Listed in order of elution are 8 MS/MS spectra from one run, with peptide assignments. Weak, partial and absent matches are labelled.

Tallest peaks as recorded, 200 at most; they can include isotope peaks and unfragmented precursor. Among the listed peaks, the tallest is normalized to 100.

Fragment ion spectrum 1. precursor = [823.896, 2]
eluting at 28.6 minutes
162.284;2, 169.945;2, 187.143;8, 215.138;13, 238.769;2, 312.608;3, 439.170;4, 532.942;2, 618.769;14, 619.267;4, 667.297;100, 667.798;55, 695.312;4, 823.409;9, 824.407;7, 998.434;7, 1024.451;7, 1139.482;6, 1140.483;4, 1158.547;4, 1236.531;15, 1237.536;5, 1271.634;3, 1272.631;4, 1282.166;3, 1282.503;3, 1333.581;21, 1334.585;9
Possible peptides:
1. TIVPPN[+0.9840]SNQPYEMR - 0.85
Marked peaks:
m/z 187.143: a(2)
m/z 215.138: b(2)
m/z 618.769: y(10)++
m/z 619.267: y(10)++ isotope
m/z 667.297: y(11)++
m/z 667.798: y(11)++ isotope
m/z 695.312: y(5)
m/z 1024.451: y(8)
m/z 1139.482: y(9)
m/z 1140.483: y(9) isotope
m/z 1236.531: y(10)
m/z 1237.536: y(10) isotope
m/z 1333.581: y(11)
m/z 1334.585: y(11) isotope

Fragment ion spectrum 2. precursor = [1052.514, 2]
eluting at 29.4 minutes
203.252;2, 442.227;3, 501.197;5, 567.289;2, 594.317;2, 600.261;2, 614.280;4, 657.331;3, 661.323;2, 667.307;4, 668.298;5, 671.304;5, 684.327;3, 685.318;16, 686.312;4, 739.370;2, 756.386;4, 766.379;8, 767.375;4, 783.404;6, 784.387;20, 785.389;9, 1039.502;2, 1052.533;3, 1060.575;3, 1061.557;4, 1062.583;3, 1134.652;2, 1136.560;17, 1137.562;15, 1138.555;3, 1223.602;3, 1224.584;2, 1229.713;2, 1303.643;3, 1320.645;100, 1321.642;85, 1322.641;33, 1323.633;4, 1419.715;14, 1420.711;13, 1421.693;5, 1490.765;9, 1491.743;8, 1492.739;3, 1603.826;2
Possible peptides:
1. GDQQ[+0.9840]ALAVPSPPGTTQSSAYK - 0.45
2. GDQ[+0.9840]QALAVPSPPGTTQSSAYK - 0.40
The site of the modification is ambiguous.
Marked peaks (top candidate):
m/z 501.197: b(5)
m/z 614.280: b(6)
m/z 667.307: b(7)-H2O
m/z 668.298: b(7)-NH3
m/z 685.318: b(7)
m/z 756.386: a(8)
m/z 766.379: b(8)-H2O
m/z 784.387: b(8)
m/z 785.389: b(8) isotope
m/z 1039.502: y(10)
m/z 1136.560: y(11)
m/z 1137.562: y(11) isotope
m/z 1223.602: y(12)
m/z 1320.645: b(14)
m/z 1321.642: b(14) isotope
m/z 1322.641: b(14) 2nd isotope
m/z 1419.715: y(14)
m/z 1420.711: y(14) isotope
m/z 1421.693: b(15)
m/z 1490.765: y(15)
m/z 1603.826: y(16)

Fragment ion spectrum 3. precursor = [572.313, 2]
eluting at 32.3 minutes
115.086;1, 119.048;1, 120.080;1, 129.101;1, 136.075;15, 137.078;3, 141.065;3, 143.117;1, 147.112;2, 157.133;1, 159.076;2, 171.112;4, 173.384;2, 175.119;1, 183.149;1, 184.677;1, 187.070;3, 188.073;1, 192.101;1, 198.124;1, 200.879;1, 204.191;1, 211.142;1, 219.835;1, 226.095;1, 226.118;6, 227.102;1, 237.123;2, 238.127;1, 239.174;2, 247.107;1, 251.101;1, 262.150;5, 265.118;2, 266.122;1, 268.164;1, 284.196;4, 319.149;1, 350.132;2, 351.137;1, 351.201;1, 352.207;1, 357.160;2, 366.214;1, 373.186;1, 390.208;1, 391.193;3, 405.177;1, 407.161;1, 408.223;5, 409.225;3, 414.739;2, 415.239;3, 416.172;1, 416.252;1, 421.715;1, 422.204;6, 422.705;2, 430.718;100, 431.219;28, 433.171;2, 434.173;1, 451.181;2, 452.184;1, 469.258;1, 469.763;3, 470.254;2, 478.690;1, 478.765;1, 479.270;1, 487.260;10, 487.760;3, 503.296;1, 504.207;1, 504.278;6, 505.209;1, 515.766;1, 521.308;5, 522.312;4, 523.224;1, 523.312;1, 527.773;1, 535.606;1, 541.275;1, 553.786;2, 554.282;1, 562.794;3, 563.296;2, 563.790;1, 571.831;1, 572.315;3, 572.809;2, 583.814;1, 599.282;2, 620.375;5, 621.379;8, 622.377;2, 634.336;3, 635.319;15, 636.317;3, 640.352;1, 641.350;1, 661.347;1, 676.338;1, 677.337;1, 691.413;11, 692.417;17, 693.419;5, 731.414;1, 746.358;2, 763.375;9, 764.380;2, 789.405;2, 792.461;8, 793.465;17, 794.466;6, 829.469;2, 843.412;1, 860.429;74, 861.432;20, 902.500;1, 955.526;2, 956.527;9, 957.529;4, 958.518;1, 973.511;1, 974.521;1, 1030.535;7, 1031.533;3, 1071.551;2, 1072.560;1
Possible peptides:
1. LGLPQMIQ[+0.9840]SR - 0.99
Marked peaks:
m/z 143.117: a(2)
m/z 171.112: b(2)
m/z 175.119: y(1)
m/z 183.149: int LP-CO
m/z 198.124: int PQ-CO
m/z 211.142: int LP
m/z 226.118: int PQ
m/z 262.150: y(2)
m/z 268.164: int GLP
m/z 284.196: b(3)
m/z 357.160: int PQM
m/z 373.186: y(3)-H2O
m/z 391.193: y(3)
m/z 421.715: y(7)-H2O++
m/z 422.204: y(7)-NH3++
m/z 422.705: y(7)-NH3++ isotope
m/z 430.718: y(7)++
m/z 431.219: y(7)++ isotope
m/z 487.260: y(8)++
m/z 487.760: y(8)++ isotope
m/z 504.278: y(4)
m/z 515.766: y(9)++
m/z 572.315: p++
m/z 599.282: int PQMIQ[+0.9840]
m/z 635.319: y(5)
m/z 636.317: y(5) isotope
m/z 640.352: b(6)
m/z 641.350: b(6) isotope
m/z 763.375: y(6)
m/z 764.380: y(6) isotope
m/z 860.429: y(7)
m/z 861.432: y(7) isotope
m/z 973.511: y(8)
m/z 974.521: y(8) isotope
m/z 1030.535: y(9)
m/z 1031.533: y(9) isotope

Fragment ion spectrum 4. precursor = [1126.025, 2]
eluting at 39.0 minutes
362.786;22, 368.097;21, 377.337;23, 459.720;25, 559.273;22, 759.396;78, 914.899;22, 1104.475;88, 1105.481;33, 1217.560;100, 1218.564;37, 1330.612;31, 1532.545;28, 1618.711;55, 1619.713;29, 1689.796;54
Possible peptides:
1. GLVYQ[+0.9840]AC[+57.0215]QLIDDDPDGQ[+0.9840]LTK - 0.70
Marked peaks:
m/z 759.396: y(7)
m/z 1104.475: y(10)
m/z 1105.481: y(10) isotope
m/z 1217.560: y(11)
m/z 1218.564: y(11) isotope
m/z 1330.612: y(12)
m/z 1618.711: y(14)
m/z 1619.713: y(14) isotope
m/z 1689.796: y(15)

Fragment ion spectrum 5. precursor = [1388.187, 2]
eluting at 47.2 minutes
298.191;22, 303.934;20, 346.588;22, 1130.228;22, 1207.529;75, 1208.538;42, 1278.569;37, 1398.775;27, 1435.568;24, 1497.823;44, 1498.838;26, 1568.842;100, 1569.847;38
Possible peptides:
1. LTTDLLDRIDEIVAPGQTIGDDGNAY - 0.60
Marked peaks:
m/z 1207.529: y(12)
m/z 1208.538: y(12) isotope
m/z 1278.569: y(13)
m/z 1398.775: b(12)
m/z 1497.823: b(13)
m/z 1498.838: b(13) isotope
m/z 1568.842: b(14)
m/z 1569.847: b(14) isotope

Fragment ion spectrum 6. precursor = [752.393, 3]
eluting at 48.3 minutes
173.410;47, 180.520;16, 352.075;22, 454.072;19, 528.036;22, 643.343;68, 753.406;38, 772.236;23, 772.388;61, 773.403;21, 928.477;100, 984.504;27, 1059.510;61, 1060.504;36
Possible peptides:
1. VTILEMAPEIVMGVEPEIQ[+0.9840]R - 0.85
Marked peaks:
m/z 643.343: y(5)
m/z 772.388: y(6)
m/z 928.477: y(8)
m/z 984.504: b(9)
m/z 1059.510: y(9)
m/z 1060.504: y(9) isotope

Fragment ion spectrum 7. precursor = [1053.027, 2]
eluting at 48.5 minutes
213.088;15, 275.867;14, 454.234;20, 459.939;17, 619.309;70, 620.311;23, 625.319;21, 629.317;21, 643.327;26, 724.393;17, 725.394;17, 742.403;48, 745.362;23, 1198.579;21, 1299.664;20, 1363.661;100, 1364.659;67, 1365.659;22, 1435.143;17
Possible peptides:
1. ELASELVPM[+15.9949]LTSAGAPDLGAF - 0.55
Marked peaks:
m/z 213.088: int PD
m/z 619.309: y(6)
m/z 620.311: y(6) isotope
m/z 625.319: b(6)-H2O
m/z 643.327: b(6)
m/z 724.393: b(7)-H2O
m/z 742.403: b(7)
m/z 1299.664: y(14)-CH4SO
m/z 1363.661: y(14)
m/z 1364.659: y(14) isotope
m/z 1365.659: y(14) 2nd isotope

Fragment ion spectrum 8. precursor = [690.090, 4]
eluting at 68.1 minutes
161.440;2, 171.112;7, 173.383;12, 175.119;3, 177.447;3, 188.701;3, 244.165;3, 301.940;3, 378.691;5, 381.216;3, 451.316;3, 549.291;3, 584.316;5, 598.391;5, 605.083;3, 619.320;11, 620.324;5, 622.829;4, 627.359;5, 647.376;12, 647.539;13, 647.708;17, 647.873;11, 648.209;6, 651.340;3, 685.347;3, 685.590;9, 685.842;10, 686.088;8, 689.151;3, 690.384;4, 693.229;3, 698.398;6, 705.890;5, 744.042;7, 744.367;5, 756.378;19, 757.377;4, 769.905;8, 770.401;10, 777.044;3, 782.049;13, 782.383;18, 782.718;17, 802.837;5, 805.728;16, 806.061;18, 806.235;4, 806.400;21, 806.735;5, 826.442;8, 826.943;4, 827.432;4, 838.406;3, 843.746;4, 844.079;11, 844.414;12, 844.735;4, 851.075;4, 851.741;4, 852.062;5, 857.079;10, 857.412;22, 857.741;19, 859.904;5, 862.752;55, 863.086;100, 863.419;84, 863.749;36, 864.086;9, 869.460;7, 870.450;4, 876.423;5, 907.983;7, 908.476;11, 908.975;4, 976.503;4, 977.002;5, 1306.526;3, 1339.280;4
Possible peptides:
1. GLGNADNYHYIEELANLLHGATGASR at M+1 - 0.98
Marked peaks:
m/z 171.112: b(2)
m/z 175.119: y(1)
m/z 378.691: y(8)++
m/z 584.316: y(12)++
m/z 619.320: y(7)
m/z 620.324: y(7) isotope
m/z 651.340: y(18)+++
m/z 685.347: p-H2O++++
m/z 685.590: p-NH3++++
m/z 685.842: p-NH3++++ isotope
m/z 686.088: p-NH3++++ 2nd isotope
m/z 756.378: y(8)
m/z 757.377: y(8) isotope
m/z 769.905: y(15)++
m/z 770.401: y(15)++ isotope
m/z 782.049: y(21)+++
m/z 782.383: y(21)+++ isotope
m/z 782.718: y(21)+++ 2nd isotope
m/z 805.728: y(22)+++
m/z 806.061: y(22)+++ isotope
m/z 806.400: y(22)+++ 2nd isotope
m/z 806.735: y(22)+++ 3rd isotope
m/z 826.442: y(16)++
m/z 826.943: y(16)++ isotope
m/z 843.746: y(23)+++
m/z 844.079: y(23)+++ isotope
m/z 844.414: y(23)+++ 2nd isotope
m/z 862.752: y(24)+++
m/z 863.086: y(24)+++ isotope
m/z 863.419: y(24)+++ 2nd isotope
m/z 863.749: y(24)+++ 3rd isotope
m/z 869.460: y(9)
m/z 907.983: y(17)++
m/z 976.503: y(18)++
m/z 977.002: y(18)++ isotope

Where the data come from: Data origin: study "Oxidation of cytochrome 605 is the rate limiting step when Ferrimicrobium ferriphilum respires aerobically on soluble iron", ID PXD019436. The specimen is from Ferrimicrobium acidiphilum DSM 19497. Sample conditions: strain: DSM 19497; material: cells. Enzyme used for proteolysis: trypsin. The fragmentation method was HCD, and the measurements were made on Orbitrap Fusion.